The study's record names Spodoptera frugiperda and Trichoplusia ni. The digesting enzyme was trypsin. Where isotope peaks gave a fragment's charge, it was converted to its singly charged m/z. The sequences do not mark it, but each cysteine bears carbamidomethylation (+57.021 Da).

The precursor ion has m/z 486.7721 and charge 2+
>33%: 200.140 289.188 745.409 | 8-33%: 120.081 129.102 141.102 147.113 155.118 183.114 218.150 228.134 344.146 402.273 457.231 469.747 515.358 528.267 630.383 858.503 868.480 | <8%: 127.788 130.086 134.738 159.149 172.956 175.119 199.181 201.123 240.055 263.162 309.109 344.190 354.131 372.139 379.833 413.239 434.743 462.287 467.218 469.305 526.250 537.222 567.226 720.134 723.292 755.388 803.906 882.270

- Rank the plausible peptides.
  NLDDLLAAK
Confidence in the match: 99%

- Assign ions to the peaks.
  y1-H2O at 129.102, y1-NH3 at 130.086, y1 at 147.113, a2 at 200.140, y2-NH3 at 201.123, y2 at 218.150, b2 at 228.134, y3 at 289.188, internal-LDD at 344.146, y4 at 402.273, internal-DLLA at 413.239, internal-LDDL at 457.231, y5 at 515.358, y6 at 630.383, y7 at 745.409, b7 at 755.388, y8 at 858.503

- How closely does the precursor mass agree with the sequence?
  +0.9 ppm, based on a calculated m/z of 486.7717.